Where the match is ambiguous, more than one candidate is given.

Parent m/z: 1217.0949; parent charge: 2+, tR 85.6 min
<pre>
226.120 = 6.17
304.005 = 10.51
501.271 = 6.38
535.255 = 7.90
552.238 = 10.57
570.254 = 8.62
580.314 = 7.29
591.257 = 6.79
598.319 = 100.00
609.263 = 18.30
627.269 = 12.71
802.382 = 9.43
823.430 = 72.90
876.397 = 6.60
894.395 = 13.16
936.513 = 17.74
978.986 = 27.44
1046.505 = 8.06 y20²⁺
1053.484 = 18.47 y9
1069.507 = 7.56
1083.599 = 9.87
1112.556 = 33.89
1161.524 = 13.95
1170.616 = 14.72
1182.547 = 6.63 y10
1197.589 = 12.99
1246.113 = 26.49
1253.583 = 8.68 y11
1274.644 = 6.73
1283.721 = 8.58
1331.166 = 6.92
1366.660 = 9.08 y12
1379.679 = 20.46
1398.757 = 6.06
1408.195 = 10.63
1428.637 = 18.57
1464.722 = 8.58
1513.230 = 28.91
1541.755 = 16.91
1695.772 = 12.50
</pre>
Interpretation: LEVPTDGNAGLLAEPQVAM[+15.9949]FC[+57.0215]GK (tentative); alternatively LEVPTDGNAGLLAEP[+15.9949]QVAMFC[+57.0215]GK (doubtful)
Same sequence; the site is what is uncertain.
Neutral mass: 2432.175 Da

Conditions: The sample derives from Bos taurus. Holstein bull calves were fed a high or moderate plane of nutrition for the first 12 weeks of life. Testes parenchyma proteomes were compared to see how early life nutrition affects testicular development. Recorded for this sample: material: testes parenchyma. Proteolysis: trypsin. Instrument: Q Exactive; fragmentation: HCD.